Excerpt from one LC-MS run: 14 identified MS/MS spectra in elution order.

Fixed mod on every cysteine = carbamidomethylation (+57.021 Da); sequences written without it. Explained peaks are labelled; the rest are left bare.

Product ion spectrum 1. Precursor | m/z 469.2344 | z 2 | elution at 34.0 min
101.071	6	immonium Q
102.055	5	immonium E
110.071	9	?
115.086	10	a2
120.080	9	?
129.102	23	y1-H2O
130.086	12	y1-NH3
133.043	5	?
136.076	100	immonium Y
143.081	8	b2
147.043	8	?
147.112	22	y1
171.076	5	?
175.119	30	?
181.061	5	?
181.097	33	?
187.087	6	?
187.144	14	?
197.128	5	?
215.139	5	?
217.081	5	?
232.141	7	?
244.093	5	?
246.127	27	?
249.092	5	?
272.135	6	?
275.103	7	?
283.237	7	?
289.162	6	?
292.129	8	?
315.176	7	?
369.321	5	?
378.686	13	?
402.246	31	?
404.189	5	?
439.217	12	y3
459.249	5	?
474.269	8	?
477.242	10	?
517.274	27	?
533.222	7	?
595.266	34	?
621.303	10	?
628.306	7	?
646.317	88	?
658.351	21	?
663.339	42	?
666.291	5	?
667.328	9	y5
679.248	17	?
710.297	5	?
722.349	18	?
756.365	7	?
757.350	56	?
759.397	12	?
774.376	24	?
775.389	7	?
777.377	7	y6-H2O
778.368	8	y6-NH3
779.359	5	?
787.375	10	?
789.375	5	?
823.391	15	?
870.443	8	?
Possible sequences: {"AAQDIYEK": "95%"}
PTMs: none; Intensity explained: 23%; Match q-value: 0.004; Order taken from the database: D4-I5, Y6-E7
Probably mixed in: YQEDLNR (2+, m/z 469.22): 175.12 = y1 | 289.16 = y2 | 292.13 = b2 | 402.25 = y3 | 517.27 = y4 | 646.32 = y5 | 774.38 = y6

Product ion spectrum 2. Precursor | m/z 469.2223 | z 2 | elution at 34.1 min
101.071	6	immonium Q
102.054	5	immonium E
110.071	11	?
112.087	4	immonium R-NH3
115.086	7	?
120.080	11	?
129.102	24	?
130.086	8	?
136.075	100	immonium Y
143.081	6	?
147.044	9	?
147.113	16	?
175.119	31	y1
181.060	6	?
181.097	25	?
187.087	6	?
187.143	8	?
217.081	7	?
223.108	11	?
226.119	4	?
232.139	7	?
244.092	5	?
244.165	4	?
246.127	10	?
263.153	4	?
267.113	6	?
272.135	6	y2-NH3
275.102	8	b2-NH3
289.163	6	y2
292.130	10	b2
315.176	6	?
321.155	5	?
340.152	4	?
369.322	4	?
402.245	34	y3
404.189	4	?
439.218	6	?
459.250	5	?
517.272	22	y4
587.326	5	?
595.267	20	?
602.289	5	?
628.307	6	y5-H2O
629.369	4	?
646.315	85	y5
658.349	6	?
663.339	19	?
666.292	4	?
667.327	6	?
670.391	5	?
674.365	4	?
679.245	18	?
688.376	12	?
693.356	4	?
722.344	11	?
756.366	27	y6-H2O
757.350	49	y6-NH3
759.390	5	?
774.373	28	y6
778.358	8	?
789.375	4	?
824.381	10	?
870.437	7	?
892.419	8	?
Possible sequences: {"YQEDLNR": "99%"}
PTMs: none; Intensity explained: 52%; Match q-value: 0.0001; Order taken from the database: none

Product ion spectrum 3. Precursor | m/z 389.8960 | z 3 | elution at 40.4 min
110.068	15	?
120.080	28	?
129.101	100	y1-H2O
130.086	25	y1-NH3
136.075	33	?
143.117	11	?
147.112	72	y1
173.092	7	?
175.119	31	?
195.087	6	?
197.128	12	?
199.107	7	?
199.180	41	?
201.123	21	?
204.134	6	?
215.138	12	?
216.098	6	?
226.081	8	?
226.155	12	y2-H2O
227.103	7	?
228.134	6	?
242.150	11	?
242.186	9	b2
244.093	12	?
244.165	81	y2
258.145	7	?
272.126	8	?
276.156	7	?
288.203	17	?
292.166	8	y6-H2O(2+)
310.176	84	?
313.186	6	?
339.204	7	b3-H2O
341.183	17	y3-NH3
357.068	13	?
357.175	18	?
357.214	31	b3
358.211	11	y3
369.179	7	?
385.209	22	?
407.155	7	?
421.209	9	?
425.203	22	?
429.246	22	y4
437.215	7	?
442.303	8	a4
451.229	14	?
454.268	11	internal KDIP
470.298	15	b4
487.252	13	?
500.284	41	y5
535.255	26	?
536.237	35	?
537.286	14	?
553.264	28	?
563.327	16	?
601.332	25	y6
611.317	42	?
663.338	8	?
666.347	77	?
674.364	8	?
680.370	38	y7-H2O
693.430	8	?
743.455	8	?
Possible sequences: {"LKDIPTAANPK": "99%"}
PTMs: none; Intensity explained: 40%; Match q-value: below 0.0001; Order taken from the database: L1-K2

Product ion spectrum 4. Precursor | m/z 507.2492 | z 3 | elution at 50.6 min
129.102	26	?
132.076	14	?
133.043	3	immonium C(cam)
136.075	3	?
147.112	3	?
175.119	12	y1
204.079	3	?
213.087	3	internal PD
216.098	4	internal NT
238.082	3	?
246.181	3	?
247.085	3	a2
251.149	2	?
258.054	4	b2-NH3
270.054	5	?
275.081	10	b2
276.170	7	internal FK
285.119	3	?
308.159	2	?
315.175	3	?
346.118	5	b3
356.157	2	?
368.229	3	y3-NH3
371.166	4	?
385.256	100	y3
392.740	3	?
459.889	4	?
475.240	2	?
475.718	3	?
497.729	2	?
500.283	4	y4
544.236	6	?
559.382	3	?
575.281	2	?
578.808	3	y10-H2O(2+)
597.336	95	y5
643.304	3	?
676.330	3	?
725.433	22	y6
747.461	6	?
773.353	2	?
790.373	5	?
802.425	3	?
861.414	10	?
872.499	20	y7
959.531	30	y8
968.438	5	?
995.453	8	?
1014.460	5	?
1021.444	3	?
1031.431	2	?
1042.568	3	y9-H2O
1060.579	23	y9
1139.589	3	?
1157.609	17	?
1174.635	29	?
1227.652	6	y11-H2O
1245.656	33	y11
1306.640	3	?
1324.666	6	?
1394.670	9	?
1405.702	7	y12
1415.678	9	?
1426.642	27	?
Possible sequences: {"NCANTSFKPDPLR": "99%"}
PTMs: only the fixed ones; Intensity explained: 61%; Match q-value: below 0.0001; Order taken from the database: P11-L12

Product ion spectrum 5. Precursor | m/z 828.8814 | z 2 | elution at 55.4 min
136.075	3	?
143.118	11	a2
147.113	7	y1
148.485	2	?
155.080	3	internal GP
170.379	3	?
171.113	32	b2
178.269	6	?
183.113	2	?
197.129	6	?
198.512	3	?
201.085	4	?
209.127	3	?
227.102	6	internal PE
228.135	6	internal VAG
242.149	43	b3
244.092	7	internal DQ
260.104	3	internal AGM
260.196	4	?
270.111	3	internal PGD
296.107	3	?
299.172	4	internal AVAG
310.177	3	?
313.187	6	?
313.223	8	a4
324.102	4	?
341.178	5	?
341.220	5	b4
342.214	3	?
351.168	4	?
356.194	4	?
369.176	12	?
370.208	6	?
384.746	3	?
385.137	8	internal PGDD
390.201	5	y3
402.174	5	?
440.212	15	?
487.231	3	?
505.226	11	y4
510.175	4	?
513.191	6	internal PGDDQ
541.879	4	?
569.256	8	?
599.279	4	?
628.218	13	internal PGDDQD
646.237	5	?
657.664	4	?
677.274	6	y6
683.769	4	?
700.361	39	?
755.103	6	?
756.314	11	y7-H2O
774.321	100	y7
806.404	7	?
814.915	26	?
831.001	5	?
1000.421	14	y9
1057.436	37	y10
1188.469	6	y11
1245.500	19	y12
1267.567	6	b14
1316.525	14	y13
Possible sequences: {"AVAVAGMGPEPGDDQDK": "99%"}
PTMs: none; Intensity explained: 63%; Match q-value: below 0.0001; Order taken from the database: A1-V2, P9-E10, G12-D13, Q15-D16

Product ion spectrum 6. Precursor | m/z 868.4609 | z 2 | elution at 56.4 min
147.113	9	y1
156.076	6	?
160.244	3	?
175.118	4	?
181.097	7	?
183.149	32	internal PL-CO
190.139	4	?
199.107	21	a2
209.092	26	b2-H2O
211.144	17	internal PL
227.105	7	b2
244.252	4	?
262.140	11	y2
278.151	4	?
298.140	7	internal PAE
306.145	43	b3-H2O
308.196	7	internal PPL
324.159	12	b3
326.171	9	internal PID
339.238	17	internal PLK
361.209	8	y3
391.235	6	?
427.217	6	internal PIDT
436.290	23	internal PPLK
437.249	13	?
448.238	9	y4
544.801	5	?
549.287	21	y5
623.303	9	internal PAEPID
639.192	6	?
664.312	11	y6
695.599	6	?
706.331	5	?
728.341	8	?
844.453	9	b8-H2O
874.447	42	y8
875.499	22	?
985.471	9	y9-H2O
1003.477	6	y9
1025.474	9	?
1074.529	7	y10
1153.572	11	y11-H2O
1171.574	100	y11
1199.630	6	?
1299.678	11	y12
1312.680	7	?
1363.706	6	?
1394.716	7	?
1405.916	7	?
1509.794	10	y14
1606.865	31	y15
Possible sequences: {"EPPLKPAEPIDTSVDK": "99%"}
PTMs: none; Intensity explained: 79%; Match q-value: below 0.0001; Order taken from the database: P9-I10

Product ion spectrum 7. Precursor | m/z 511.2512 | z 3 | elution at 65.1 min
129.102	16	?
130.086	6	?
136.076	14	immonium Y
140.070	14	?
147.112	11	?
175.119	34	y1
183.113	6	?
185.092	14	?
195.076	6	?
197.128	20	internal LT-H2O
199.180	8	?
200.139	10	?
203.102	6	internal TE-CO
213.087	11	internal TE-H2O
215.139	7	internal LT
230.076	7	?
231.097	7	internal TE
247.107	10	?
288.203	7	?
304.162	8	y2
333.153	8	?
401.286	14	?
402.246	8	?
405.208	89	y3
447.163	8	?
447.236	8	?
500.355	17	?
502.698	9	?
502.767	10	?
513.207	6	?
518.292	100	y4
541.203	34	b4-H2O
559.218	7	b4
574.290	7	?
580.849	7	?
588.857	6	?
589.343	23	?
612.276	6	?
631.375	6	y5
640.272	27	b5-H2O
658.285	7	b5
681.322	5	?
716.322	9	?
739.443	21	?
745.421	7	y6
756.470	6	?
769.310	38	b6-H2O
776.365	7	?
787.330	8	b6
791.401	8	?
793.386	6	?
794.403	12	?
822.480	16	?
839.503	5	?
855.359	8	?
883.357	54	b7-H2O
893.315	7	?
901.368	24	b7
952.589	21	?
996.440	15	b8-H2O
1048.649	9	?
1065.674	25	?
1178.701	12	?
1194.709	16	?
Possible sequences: {"EYEHVENILTER": "99%"}
PTMs: none; Intensity explained: 54%; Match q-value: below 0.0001; Order taken from the database: E1-H4

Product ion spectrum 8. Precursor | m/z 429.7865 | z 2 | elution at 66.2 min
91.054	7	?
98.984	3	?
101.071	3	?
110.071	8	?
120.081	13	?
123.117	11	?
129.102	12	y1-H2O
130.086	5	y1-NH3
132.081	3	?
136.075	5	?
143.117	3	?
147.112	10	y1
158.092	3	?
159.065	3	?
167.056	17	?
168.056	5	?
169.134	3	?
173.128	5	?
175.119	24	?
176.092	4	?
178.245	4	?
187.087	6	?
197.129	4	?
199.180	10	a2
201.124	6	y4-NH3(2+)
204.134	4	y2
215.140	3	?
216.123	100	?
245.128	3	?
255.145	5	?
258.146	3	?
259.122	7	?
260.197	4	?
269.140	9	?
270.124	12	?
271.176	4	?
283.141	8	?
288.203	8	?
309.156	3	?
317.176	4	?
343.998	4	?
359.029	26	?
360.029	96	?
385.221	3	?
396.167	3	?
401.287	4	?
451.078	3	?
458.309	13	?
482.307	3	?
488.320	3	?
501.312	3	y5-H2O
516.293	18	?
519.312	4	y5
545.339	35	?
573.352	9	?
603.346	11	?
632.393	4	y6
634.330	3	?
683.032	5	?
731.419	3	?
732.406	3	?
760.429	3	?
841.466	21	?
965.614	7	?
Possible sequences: {"LLITTIGK": "90%"}
PTMs: none; Intensity explained: 9%; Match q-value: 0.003; Order taken from the database: T4-I6

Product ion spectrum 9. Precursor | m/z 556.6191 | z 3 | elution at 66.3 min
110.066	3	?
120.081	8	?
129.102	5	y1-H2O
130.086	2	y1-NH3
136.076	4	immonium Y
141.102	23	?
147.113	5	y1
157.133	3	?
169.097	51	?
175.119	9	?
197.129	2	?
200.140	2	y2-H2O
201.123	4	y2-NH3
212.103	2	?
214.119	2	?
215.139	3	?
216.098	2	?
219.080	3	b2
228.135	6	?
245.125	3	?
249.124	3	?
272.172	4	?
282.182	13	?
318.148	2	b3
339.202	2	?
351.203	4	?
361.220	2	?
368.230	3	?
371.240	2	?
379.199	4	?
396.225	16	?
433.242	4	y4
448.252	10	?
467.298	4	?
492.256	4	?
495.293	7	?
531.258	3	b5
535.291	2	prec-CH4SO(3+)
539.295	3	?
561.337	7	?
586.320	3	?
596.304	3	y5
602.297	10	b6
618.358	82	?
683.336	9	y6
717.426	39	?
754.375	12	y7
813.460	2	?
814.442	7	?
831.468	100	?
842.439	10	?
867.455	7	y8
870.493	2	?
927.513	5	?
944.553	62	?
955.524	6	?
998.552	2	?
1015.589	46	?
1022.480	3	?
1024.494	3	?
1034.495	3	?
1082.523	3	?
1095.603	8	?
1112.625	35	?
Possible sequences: {"AM(ox)VVNAAQLASYSQAK": "90%"}
PTMs: oxidation on M2; Intensity explained: 11%; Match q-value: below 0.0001; Order taken from the database: A1-M2, V4-N5, A7-Q8, S13-A15

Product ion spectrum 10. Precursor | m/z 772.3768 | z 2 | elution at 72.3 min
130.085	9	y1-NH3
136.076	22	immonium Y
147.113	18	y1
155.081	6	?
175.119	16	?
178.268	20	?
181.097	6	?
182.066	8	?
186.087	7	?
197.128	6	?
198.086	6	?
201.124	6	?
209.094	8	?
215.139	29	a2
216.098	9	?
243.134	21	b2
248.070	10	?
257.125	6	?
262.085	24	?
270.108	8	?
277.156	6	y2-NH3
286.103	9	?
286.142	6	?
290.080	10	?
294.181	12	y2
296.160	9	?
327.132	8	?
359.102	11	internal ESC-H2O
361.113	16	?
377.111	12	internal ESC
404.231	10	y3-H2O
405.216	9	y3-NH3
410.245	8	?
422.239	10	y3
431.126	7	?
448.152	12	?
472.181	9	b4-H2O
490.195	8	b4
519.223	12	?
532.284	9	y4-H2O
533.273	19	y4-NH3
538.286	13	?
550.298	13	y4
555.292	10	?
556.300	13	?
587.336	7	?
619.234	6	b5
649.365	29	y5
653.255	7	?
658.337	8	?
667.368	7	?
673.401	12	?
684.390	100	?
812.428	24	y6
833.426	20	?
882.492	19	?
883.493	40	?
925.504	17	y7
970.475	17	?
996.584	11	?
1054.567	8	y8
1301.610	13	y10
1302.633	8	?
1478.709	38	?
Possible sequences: {"IESCELYVQQFK": "99%"}
PTMs: only the fixed ones; Intensity explained: 36%; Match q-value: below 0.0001; Order taken from the database: I1-E2, S3-C4
Probably mixed in: NM(ox)EGVIPTPPTLEK (2+, m/z 771.40): 262.09 = b2 | 448.15 = b4 | 587.34 = y5 | 684.39 = y6 | 882.49 = y8

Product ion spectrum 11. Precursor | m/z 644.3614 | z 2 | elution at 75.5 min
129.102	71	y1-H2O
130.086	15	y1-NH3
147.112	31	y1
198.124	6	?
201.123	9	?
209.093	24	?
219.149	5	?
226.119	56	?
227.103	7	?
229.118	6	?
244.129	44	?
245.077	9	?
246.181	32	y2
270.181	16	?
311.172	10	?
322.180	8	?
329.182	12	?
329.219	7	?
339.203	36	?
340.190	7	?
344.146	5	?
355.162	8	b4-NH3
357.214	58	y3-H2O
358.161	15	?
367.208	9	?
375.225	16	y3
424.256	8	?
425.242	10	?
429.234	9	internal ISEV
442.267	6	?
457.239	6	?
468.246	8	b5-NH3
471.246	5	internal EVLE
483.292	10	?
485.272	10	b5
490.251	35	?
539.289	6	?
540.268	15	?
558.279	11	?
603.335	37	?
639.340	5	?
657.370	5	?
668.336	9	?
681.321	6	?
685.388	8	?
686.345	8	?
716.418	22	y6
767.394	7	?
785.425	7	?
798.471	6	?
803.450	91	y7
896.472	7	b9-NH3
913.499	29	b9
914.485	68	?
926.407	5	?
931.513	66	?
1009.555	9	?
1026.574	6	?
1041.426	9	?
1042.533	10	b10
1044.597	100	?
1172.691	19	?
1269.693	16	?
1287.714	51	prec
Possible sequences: {"NLSGISEVLEVK": "90%"}
PTMs: none; Intensity explained: 37%; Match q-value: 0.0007; Order taken from the database: N1-I5, E7-L9

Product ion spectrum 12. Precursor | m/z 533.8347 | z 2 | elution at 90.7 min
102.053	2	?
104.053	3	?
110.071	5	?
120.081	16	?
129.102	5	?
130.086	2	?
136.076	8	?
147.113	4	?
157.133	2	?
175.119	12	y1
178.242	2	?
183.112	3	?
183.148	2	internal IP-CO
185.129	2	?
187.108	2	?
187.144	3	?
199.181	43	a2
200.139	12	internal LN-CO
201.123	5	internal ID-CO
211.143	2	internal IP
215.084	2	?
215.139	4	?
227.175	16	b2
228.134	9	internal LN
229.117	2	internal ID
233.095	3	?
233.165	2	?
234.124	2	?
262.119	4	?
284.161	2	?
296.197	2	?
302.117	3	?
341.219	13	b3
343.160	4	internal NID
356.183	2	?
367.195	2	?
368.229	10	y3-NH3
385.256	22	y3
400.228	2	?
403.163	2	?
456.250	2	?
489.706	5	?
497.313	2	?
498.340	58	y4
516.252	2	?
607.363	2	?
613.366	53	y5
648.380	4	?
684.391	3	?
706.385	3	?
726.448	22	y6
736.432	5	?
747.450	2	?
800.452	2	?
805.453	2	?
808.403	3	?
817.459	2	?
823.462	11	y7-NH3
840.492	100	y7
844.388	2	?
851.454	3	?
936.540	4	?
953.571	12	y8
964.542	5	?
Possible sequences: {"LLNIDIPLR": "99%"}
PTMs: none; Intensity explained: 74%; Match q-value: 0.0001; Order taken from the database: P7-L8

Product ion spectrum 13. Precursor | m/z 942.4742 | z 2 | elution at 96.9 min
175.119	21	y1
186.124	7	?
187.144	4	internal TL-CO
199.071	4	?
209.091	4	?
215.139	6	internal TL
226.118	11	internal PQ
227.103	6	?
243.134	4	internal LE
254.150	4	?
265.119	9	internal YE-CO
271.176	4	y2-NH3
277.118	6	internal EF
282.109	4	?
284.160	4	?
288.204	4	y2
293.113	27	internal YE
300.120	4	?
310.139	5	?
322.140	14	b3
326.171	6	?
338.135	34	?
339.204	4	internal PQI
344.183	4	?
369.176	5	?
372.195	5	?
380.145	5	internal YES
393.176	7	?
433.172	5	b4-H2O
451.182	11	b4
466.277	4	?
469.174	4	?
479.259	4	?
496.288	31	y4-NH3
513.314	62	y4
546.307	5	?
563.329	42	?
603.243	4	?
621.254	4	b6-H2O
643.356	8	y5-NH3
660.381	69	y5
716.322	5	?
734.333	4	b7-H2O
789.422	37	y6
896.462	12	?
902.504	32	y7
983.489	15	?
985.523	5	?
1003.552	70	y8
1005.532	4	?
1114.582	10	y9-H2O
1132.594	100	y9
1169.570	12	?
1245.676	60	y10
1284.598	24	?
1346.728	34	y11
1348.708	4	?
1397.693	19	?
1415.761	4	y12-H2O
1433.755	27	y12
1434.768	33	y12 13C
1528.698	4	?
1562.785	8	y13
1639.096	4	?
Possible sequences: {"SAYESTLETLEFPQIR": "99%"}
PTMs: none; Intensity explained: 73%; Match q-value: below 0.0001; Order taken from the database: S1-Y3, P13-Q14
Probably mixed in: EPEMIDWSGFEPPPPR (2+, m/z 942.43): 227.10 = b2 | 466.28 = y4 | 563.33 = y5 | 896.46 = y8 | 983.49 = y9 | 1169.57 = y10 | 1284.60 = y11

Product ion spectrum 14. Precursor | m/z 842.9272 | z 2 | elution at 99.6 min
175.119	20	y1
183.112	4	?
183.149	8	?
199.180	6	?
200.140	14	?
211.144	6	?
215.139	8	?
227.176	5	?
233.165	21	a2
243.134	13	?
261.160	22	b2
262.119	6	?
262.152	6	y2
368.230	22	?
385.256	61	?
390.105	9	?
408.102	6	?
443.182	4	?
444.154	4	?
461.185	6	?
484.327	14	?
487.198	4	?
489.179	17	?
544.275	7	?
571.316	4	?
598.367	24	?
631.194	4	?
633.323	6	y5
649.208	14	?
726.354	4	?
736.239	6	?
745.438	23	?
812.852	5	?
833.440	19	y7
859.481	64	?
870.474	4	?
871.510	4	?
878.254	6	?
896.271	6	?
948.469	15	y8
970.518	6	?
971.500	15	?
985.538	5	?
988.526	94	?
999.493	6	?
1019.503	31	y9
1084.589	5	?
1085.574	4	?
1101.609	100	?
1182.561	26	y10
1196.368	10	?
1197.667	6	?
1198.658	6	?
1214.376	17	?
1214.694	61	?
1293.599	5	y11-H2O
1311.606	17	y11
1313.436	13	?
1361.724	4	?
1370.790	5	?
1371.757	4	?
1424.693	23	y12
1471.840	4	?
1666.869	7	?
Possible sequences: {"IFLEYADTVLEESR": "99%"}
PTMs: none; Intensity explained: 22%; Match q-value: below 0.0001; Order taken from the database: I1-F2, T8-V9, L10-E12

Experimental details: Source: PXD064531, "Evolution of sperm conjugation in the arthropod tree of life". Recorded for this sample: organism: Cuerna striata; material: spermatostyles (pooled from several males); extract: SDS-PAGE gel slice, in-gel tryptic digest; fraction: gel slice 2. Protease: trypsin. Mass spectrometer used: Orbitrap Fusion Lumos.